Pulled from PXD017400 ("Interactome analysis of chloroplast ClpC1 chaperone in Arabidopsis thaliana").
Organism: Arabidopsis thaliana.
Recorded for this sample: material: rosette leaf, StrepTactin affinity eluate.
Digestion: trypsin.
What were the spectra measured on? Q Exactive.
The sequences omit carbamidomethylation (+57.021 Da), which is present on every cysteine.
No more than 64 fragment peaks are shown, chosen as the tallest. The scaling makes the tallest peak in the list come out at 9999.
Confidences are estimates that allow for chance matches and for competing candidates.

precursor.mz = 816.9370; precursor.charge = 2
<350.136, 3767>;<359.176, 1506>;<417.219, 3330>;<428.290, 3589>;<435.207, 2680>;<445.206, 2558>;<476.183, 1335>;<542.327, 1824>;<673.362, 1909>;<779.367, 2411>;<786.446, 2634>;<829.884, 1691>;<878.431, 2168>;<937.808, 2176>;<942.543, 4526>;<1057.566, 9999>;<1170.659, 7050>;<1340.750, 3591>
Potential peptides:
1) EYGLIDGVIMNPLKA, probability 99%
Error: +0.1 ppm
Explained intensity: 73%
Neutral mass: 1631.859 Da
Termini: one end was not made by the enzyme
Order not shown by the fragments: E1-Y2, G7-V8, P12-A15
Fragment matches:
350.136 → b3
359.176 → internal IMN
428.290 → y4
445.206 → b4-H2O
542.327 → y5
673.362 → y6
786.446 → y7
942.543 → y9
1057.566 → y10
1170.659 → y11
1340.750 → y13